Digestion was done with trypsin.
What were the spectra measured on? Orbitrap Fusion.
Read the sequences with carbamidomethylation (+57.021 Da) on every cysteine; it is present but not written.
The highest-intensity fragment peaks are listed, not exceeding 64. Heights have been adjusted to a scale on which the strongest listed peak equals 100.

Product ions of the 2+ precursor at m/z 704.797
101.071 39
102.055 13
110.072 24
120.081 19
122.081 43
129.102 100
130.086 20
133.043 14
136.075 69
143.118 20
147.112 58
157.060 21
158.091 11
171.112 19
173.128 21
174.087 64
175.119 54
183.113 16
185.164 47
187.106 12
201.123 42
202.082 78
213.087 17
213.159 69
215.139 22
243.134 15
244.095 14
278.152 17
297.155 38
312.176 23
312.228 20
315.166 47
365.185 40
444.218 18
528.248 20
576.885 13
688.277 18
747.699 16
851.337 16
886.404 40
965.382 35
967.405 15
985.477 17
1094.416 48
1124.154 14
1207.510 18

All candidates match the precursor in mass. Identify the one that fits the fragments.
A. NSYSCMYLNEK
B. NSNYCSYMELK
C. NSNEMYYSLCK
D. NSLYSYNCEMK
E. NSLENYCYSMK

The answer is NSLENYCYSMK, option E.

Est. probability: 99%
Ion assignments: y1-H2O = 129.10, b2 = 202.08, immonium Y = 136.08, a2 = 174.09, y1 = 147.11, y8 = 1094.42, b3 = 315.17, int SL = 201.12, y3 = 365.19, b3-H2O = 297.16, y7 = 965.38, int LE-CO = 215.14, int SL-CO = 173.13, y4 = 528.25, y1-NH3 = 130.09, y5 = 688.28, y9 = 1207.51, y2 = 278.15, y6 = 851.34, int SL-H2O = 183.11, int LE = 243.13, immonium C(cam) = 133.04, immonium E = 102.06